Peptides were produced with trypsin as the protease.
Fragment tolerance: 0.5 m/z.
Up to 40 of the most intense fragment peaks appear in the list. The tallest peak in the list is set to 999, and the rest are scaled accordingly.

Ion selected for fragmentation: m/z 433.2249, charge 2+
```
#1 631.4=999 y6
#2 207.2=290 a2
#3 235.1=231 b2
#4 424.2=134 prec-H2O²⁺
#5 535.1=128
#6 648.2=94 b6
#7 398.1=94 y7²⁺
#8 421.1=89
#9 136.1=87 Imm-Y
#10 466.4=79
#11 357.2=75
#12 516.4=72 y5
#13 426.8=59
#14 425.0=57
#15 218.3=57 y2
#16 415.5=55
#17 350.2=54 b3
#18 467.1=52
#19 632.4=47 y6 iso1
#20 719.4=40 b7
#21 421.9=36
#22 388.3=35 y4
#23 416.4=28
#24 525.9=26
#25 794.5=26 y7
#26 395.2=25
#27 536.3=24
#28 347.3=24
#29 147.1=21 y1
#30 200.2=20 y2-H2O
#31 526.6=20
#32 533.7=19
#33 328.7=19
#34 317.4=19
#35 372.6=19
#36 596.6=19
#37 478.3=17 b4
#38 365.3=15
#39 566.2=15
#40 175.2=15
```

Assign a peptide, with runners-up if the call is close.
AYDQAVAK
Assignment confidence: 0.99

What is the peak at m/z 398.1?
The peak at m/z 398.1 comes from y7²⁺, that is, the last 7 residues (YDQAVAK), charge 2+.

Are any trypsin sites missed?
It has none.